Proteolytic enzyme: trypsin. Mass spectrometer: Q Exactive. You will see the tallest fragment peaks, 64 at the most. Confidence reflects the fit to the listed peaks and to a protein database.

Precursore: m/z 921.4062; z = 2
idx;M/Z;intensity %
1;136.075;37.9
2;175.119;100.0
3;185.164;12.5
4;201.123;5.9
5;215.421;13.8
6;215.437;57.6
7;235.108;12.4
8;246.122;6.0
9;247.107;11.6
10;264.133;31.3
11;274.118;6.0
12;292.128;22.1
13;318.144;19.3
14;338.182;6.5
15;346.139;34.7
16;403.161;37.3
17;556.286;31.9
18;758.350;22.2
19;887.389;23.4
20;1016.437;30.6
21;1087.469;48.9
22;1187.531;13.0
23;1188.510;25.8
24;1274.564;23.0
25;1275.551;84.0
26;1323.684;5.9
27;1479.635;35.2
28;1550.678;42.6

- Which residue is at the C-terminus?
  Arginine, written R.

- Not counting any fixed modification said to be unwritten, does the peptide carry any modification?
  Yes. The peptide carries the following: deamidation on N12.

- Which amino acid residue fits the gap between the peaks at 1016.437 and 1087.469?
  The two peaks differ by 71.032; this matches alanine (A), residue mass 71.037.

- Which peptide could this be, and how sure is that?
  - QYAGFSTAEESN[+0.9840]AFYR, high, 98%

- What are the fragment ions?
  {"y1": 175.119, "y2": 338.182, "y4": 556.286, "y6": 758.350, "y7": 887.389, "y8": 1016.437, "y9": 1087.469, "y10": 1188.510, "y11": 1275.551, "y13": 1479.635, "y14": 1550.678, "b2": 292.128, "b2-H2O": 274.118, "b3-NH3": 346.139, "b4-NH3": 403.161, "a2": 264.133, "internal YA": 235.108, "imm(Y)": 136.075}

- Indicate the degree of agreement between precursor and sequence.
  Theoretical m/z = 921.4025, thus error = +4.0 ppm.

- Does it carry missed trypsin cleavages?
  No site was missed.

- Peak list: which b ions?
  b2.

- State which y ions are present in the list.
  y1, y2, y4, y6, y7, y8, y9, y10, y11, y13 and y14.